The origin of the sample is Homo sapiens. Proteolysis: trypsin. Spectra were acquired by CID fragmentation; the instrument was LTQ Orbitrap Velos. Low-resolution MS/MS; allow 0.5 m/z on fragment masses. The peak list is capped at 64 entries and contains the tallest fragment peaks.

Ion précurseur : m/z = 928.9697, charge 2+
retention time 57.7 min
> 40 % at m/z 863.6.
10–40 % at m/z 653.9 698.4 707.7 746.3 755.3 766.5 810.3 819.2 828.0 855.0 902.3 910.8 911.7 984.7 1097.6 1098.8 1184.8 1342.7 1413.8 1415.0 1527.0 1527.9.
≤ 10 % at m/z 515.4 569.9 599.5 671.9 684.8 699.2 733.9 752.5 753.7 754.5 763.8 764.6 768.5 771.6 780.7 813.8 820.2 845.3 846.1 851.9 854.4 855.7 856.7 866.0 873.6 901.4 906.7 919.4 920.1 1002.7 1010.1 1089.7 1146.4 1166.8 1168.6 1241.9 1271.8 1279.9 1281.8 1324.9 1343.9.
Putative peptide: THISSQNSELSSAALQAL
P(correct): 0.99
Monoisotopic mass: 1855.9276 Da; Error: -1.5 ppm; Share of listed intensity explained: 49%; Bonds covered: 11 of 17; Taxon: Homo sapiens; Precursor neutral mass: 1855.925 Da; Order not shown by the fragments: T1-N7
What each peak is: y5 = 515.4, b13²⁺ = 671.9, b14²⁺ = 707.7, b7 = 768.5, b16²⁺ = 828.0, b17²⁺ = 863.6, y9 = 873.6, precursor-H2O²⁺ = 920.1, b9 or y10-H2O = 984.7, y10 = 1002.7, y11 = 1089.7, b10 = 1097.6, b10 isotope = 1098.8, b11-H2O = 1166.8, b11 = 1184.8, b12 = 1271.8, b13-H2O = 1324.9, b13 = 1342.7, b13 isotope = 1343.9, b14 = 1413.8, b15 = 1527.0, b15 isotope = 1527.9